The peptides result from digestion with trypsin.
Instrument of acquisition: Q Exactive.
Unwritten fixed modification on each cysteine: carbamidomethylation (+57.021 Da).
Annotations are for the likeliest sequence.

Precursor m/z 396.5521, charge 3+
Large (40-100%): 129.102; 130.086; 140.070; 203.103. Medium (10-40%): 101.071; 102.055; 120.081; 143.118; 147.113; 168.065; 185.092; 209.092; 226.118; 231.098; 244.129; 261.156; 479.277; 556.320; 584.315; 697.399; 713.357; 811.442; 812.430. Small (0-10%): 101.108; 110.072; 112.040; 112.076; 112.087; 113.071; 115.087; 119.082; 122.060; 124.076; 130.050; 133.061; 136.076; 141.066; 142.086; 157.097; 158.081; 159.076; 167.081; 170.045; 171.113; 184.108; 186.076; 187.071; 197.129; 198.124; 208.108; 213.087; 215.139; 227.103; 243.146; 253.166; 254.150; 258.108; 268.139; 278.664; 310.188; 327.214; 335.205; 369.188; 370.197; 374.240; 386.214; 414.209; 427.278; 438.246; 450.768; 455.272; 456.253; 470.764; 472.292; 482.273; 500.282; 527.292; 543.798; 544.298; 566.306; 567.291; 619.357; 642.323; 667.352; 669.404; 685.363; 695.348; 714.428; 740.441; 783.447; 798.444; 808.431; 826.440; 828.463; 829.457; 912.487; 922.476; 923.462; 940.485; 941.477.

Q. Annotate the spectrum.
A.
101.071  imm(Q)
101.108  imm(K)
102.055  a1
112.087  imm(R-NH3)
129.102  y1-H2O
130.086  y1-NH3
147.113  y1
243.146  b4²⁺
268.139  b2-H2O
278.664  b5²⁺
335.205  b6²⁺
556.320  b5
669.404  b6
912.487  b8

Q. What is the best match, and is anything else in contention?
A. ERKAALQDEK
Conf.: 95%

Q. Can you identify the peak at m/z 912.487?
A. The identity of the m/z 912.487 peak is b8: the first 8 residues (ERKAALQD), charge 1+.

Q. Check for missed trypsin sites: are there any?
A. 2 missed, following R2 and K3.

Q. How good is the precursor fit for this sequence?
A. Since the calculated m/z is 396.5508, the error works out to +3.3 ppm.